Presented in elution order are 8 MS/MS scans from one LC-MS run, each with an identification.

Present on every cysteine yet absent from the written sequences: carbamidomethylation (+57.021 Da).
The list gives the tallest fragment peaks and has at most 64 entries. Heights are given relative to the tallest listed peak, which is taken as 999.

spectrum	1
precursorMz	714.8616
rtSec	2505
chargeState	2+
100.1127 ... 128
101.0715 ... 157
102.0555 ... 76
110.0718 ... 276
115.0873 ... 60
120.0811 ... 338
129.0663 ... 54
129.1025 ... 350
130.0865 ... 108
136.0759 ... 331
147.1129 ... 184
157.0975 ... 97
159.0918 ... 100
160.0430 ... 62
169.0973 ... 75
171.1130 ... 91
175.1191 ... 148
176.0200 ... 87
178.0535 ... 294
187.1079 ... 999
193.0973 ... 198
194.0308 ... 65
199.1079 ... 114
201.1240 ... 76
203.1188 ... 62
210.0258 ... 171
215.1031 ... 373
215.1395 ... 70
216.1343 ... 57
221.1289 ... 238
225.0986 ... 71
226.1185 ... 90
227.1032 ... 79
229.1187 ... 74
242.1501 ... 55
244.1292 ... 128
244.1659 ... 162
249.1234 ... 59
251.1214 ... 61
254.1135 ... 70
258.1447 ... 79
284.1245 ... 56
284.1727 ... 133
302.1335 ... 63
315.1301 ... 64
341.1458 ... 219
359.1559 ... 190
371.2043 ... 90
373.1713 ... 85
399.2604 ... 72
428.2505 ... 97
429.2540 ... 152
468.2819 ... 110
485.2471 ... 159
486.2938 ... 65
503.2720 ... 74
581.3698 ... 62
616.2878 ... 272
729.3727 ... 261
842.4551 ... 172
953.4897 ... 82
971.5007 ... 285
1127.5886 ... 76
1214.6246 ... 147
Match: DVSGVELLMNSHK (prob. 99%)
Error: +0.5 ppm
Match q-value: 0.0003
Interpreted peaks: 102.0555 -> E immonium, 110.0718 -> H immonium, 129.1025 -> y1-H2O, 130.0865 -> y1-NH3, 147.1129 -> y1, 157.0975 -> internal GV, 187.1079 -> a2, 201.1240 -> internal VE-CO, 215.1031 -> b2, 225.0986 -> internal SH, 226.1185 -> internal VSG-H2O, 229.1187 -> internal VE, 244.1292 -> internal VSG, 284.1245 -> b3-H2O, 284.1727 -> y2, 302.1335 -> b3, 341.1458 -> b4-H2O, 359.1559 -> b4, 371.2043 -> y3, 373.1713 -> internal SGVE, 485.2471 -> y4, 616.2878 -> y5, 729.3727 -> y6, 842.4551 -> y7, 953.4897 -> y8-H2O, 971.5007 -> y8, 1127.5886 -> y10, 1214.6246 -> y11

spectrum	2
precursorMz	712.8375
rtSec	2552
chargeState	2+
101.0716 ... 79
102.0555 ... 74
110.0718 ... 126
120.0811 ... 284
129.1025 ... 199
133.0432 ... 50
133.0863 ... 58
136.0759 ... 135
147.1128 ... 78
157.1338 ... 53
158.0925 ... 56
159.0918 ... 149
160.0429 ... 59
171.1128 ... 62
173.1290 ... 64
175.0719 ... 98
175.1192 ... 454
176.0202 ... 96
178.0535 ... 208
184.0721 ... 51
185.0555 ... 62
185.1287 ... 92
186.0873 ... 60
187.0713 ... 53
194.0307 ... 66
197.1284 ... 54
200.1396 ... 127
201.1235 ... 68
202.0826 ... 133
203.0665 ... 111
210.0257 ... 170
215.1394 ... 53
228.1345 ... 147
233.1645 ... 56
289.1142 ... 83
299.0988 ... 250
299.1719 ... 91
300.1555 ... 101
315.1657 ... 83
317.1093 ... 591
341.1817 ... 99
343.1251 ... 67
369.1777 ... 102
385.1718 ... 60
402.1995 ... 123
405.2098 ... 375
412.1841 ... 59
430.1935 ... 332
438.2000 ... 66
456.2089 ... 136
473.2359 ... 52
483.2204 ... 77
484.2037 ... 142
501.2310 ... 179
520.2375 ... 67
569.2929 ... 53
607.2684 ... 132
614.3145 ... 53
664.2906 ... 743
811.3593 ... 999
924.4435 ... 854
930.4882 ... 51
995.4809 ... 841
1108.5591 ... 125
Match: DSNLALFGSDTER (prob. 99%)
Error: +1.8 ppm
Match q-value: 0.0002
Interpreted peaks: 102.0555 -> E immonium, 120.0811 -> F immonium, 157.1338 -> internal LA-CO, 158.0925 -> y1-NH3, 175.0719 -> a2, 175.1192 -> y1, 184.0721 -> internal SN-H2O, 185.0555 -> b2-H2O, 185.1287 -> internal LA, 200.1396 -> internal NL-CO, 202.0826 -> internal SN, 203.0665 -> b2, 228.1345 -> internal NL, 289.1142 -> a3, 299.0988 -> b3-H2O, 299.1719 -> internal NLA, 315.1657 -> internal SNL, 317.1093 -> b3, 402.1995 -> a4, 405.2098 -> y3, 412.1841 -> b4-H2O, 430.1935 -> b4, 473.2359 -> a5, 483.2204 -> b5-H2O, 484.2037 -> b5-NH3, 501.2310 -> b5, 520.2375 -> y4, 607.2684 -> y5, 614.3145 -> b6, 664.2906 -> y6, 811.3593 -> y7, 924.4435 -> y8, 995.4809 -> y9, 1108.5591 -> y10

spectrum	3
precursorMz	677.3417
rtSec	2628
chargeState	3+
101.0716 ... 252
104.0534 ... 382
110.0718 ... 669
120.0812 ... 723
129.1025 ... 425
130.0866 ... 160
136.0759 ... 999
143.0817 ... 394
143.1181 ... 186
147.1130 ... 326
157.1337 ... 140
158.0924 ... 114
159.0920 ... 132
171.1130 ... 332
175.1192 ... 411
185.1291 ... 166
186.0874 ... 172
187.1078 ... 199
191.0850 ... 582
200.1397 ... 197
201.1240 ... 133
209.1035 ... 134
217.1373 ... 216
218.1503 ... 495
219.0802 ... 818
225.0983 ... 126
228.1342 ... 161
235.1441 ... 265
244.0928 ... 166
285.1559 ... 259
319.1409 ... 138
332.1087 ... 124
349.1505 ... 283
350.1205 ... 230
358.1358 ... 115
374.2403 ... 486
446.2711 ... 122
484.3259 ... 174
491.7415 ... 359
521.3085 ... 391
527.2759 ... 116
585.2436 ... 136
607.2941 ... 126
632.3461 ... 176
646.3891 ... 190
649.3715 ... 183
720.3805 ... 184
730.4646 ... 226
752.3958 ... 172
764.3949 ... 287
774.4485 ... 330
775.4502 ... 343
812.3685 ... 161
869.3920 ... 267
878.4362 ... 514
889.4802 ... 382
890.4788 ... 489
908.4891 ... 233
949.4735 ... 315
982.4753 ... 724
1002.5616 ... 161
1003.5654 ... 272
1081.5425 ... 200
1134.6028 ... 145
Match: LGNLNHAFDVANDQFGVAK (prob. 99%)
Error: +0.8 ppm
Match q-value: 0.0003
Interpreted peaks: 101.0716 -> Q immonium, 110.0718 -> H immonium, 120.0812 -> F immonium, 129.1025 -> y1-H2O, 130.0866 -> y1-NH3, 143.1181 -> a2, 147.1130 -> y1, 171.1130 -> b2, 200.1397 -> y2-H2O, 201.1240 -> y2-NH3, 218.1503 -> y2, 228.1342 -> internal GVA, 285.1559 -> b3, 358.1358 -> internal NDQ, 374.2403 -> y4, 491.7415 -> b9++, 521.3085 -> y5, 632.3461 -> y6-NH3, 649.3715 -> y6, 720.3805 -> b7, 764.3949 -> y7, 878.4362 -> y8, 949.4735 -> y9, 982.4753 -> b9, 1081.5425 -> b10

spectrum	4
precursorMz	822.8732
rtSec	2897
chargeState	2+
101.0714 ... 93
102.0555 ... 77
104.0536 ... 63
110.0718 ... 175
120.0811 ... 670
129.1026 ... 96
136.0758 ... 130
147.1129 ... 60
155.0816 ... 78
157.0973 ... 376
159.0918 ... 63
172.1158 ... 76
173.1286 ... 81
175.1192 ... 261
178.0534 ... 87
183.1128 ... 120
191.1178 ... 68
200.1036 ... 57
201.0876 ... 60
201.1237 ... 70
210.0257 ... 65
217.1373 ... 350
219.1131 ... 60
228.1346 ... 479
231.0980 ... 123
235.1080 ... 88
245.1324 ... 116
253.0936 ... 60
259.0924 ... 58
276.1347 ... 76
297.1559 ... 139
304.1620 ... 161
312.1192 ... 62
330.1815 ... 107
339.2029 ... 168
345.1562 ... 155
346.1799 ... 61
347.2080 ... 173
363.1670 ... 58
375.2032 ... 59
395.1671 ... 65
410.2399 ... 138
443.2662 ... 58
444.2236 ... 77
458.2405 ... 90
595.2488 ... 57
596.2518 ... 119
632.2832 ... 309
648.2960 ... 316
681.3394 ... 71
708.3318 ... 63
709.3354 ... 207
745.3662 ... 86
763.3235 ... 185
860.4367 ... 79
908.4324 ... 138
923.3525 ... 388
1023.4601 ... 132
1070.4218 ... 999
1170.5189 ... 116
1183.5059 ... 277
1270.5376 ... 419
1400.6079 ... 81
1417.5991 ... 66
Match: VGAFSIFCDSQEER (prob. 99%)
Error: +4.2 ppm
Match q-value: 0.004
Interpreted peaks: 101.0714 -> Q immonium, 102.0555 -> E immonium, 120.0811 -> F immonium, 129.1026 -> a2, 157.0973 -> b2, 173.1286 -> internal SI-CO, 175.1192 -> y1, 183.1128 -> internal SI-H2O, 191.1178 -> internal AF-CO, 201.1237 -> internal SI, 219.1131 -> internal AF, 228.1346 -> b3, 231.0980 -> internal EE-CO, 235.1080 -> internal FS, 259.0924 -> internal EE, 276.1347 -> internal GAF, 304.1620 -> y2, 347.2080 -> a4, 363.1670 -> internal GAFS, 375.2032 -> b4, 444.2236 -> b5-H2O, 648.2960 -> y5, 763.3235 -> y6, 923.3525 -> y7, 1070.4218 -> y8, 1183.5059 -> y9, 1270.5376 -> y10, 1417.5991 -> y11

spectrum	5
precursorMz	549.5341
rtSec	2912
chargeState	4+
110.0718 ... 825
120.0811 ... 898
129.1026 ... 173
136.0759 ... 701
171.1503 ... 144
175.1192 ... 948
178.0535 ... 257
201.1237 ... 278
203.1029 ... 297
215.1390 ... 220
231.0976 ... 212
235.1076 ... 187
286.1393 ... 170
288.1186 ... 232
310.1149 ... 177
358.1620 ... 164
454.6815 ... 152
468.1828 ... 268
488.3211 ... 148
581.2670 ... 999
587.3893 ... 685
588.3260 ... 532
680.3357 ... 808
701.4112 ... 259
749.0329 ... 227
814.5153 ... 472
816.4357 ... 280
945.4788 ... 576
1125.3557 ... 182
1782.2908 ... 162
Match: SAHGDLVVTEGAIEDLYIHR (prob. 90%)
Error: +2.5 ppm
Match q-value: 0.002
Interpreted peaks: 110.0718 -> H immonium, 136.0759 -> Y immonium, 175.1192 -> y1, 201.1237 -> internal VT, 203.1029 -> internal TE-CO, 231.0976 -> internal TE, 286.1393 -> internal GDL, 288.1186 -> internal TEG, 310.1149 -> internal HGD, 358.1620 -> internal IED, 468.1828 -> b5, 581.2670 -> b6, 588.3260 -> y4, 680.3357 -> b7, 701.4112 -> y5, 816.4357 -> y6, 945.4788 -> y7

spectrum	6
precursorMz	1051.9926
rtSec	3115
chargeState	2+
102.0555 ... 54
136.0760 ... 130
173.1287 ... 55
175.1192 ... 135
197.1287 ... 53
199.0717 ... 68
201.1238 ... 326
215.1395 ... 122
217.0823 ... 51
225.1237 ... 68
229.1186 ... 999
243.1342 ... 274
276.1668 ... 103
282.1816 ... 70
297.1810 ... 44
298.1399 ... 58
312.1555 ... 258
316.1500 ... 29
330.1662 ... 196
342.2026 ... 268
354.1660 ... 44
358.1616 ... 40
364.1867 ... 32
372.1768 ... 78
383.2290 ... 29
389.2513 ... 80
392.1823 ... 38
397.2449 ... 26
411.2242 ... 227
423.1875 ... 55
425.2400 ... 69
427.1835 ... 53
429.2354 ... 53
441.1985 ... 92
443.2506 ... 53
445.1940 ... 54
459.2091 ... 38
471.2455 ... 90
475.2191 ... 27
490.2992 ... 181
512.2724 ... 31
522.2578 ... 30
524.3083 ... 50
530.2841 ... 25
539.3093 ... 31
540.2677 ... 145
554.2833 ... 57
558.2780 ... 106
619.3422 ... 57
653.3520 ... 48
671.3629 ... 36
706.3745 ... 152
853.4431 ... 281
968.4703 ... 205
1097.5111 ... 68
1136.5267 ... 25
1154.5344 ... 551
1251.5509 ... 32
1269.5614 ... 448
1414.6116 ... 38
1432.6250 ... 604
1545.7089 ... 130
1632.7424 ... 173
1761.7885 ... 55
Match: VEIESLYDGEDFSETLTR (prob. 99%)
Error: +0.7 ppm
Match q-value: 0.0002
Interpreted peaks: 102.0555 -> E immonium, 136.0760 -> Y immonium, 175.1192 -> y1, 197.1287 -> internal TL-H2O, 199.0717 -> internal ES-H2O, 201.1238 -> a2, 215.1395 -> internal TL, 217.0823 -> internal ES, 225.1237 -> internal EI-H2O, 229.1186 -> b2, 243.1342 -> internal EI, 276.1668 -> y2, 312.1555 -> internal IES-H2O, 330.1662 -> internal IES, 342.2026 -> b3, 354.1660 -> internal EIE-H2O, 364.1867 -> internal SLY, 372.1768 -> internal EIE, 389.2513 -> y3, 392.1823 -> internal LYD, 443.2506 -> a4, 459.2091 -> internal EIES, 471.2455 -> b4, 490.2992 -> y4, 530.2841 -> a5, 540.2677 -> b5-H2O, 558.2780 -> b5, 619.3422 -> y5, 653.3520 -> b6-H2O, 671.3629 -> b6, 706.3745 -> y6, 853.4431 -> y7, 968.4703 -> y8, 1097.5111 -> y9, 1136.5267 -> y10-H2O, 1154.5344 -> y10, 1251.5509 -> y11-H2O, 1269.5614 -> y11, 1414.6116 -> y12-H2O, 1432.6250 -> y12, 1545.7089 -> y13, 1632.7424 -> y14, 1761.7885 -> y15

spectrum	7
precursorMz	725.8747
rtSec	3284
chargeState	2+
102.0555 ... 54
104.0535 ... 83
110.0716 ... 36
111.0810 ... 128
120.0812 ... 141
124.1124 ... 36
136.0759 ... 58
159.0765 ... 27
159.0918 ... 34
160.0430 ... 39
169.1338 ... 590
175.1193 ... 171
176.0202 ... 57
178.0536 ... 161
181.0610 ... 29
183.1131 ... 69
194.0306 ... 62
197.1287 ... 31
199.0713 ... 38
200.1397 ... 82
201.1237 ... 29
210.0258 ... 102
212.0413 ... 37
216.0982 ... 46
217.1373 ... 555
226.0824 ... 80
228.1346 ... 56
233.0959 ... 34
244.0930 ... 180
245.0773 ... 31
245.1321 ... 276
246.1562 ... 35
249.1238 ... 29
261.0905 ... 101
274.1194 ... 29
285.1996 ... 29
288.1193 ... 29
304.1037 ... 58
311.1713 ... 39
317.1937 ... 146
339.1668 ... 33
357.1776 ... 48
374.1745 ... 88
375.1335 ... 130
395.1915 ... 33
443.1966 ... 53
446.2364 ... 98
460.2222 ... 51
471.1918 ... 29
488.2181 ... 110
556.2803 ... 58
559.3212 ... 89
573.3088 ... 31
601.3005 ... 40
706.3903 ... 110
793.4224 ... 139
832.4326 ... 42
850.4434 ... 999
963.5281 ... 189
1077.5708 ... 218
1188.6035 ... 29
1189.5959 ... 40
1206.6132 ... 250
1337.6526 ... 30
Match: LMENIGSFLEAAR (prob. 99%)
Error: +4.3 ppm
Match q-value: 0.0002
Interpreted peaks: 102.0555 -> E immonium, 104.0535 -> M immonium, 120.0812 -> F immonium, 175.1193 -> y1, 200.1397 -> internal NI-CO, 216.0982 -> internal EN-CO, 217.1373 -> a2, 226.0824 -> internal EN-H2O, 228.1346 -> internal NI, 233.0959 -> internal ME-CO, 244.0930 -> internal EN, 245.1321 -> b2, 246.1562 -> y2, 261.0905 -> internal ME, 317.1937 -> y3, 339.1668 -> internal ENI-H2O, 357.1776 -> internal ENI, 374.1745 -> b3, 375.1335 -> internal MEN, 446.2364 -> y4, 460.2222 -> a4, 471.1918 -> b4-NH3, 488.2181 -> b4, 559.3212 -> y5, 573.3088 -> a5, 601.3005 -> b5, 706.3903 -> y6, 793.4224 -> y7, 832.4326 -> y8-H2O, 850.4434 -> y8, 963.5281 -> y9, 1077.5708 -> y10, 1188.6035 -> y11-H2O, 1189.5959 -> y11-NH3, 1206.6132 -> y11, 1337.6526 -> y12

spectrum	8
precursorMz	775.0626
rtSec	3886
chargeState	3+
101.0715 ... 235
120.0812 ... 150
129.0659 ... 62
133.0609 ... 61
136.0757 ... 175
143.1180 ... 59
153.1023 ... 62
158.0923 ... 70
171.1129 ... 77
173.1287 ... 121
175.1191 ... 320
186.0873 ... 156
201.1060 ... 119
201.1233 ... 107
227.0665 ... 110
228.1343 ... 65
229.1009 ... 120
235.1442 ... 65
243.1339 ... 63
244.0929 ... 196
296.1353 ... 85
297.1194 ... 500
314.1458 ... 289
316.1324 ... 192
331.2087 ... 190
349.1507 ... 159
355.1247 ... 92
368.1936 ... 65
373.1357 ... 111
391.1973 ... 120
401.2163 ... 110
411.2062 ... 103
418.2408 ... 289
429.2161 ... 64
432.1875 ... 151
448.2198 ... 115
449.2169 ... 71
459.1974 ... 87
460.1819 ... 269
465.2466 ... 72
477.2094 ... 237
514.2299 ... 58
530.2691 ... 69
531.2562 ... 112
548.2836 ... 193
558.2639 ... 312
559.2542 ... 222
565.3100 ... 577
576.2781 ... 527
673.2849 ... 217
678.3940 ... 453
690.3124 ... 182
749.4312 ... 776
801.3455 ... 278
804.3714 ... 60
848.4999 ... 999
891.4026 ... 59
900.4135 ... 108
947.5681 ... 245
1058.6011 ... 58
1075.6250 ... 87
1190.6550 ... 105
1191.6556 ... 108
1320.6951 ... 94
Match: QGQYVPMSIEDQVVAIFSGVR (prob. 99%)
Error: -0.8 ppm
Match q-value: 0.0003
Interpreted peaks: 101.0715 -> a1, 120.0812 -> F immonium, 136.0757 -> Y immonium, 143.1180 -> internal VA-CO, 158.0923 -> a2, 171.1129 -> internal VA, 173.1287 -> internal SI-CO, 175.1191 -> y1, 186.0873 -> b2, 201.1060 -> internal PM-CO, 201.1233 -> internal SI, 228.1343 -> internal QV, 229.1009 -> internal PM, 243.1339 -> internal IE, 244.0929 -> internal DQ, 296.1353 -> b3-H2O, 297.1194 -> b3-NH3, 314.1458 -> b3, 316.1324 -> internal PMS, 331.2087 -> y3, 349.1507 -> internal GQY, 355.1247 -> internal EDQ-H2O, 373.1357 -> internal EDQ, 391.1973 -> internal QYV, 401.2163 -> y4-NH3, 418.2408 -> y4, 429.2161 -> internal PMSI, 448.2198 -> internal GQYV, 449.2169 -> a4, 459.1974 -> b4-H2O, 460.1819 -> b4-NH3, 477.2094 -> b4, 548.2836 -> y5-NH3, 558.2639 -> b5-H2O, 559.2542 -> b5-NH3, 565.3100 -> y5, 576.2781 -> b5, 673.2849 -> internal PMSIED, 678.3940 -> y6, 749.4312 -> y7, 804.3714 -> b7, 848.4999 -> y8, 891.4026 -> b8, 947.5681 -> y9, 1058.6011 -> y10-NH3, 1075.6250 -> y10, 1190.6550 -> y11, 1191.6556 -> y11 isotope

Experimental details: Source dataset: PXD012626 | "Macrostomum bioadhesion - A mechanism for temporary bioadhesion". Sample: Macrostomum lignano. The study identifies the proteins behind temporary adhesion in the flatworm Macrostomum lignano. Adhesive footprints from intact and tail-amputated worms, deglycosylated tail tissue, and lectin PNA pull-downs with blocked-lectin controls were analysed by LC-MS/MS after digestion with different proteases. Sample details: strain: DV1; material: tail tissue; extract: deglycosylated. Peptides were generated by digestion with trypsin. Acquisition: HCD on Q Exactive.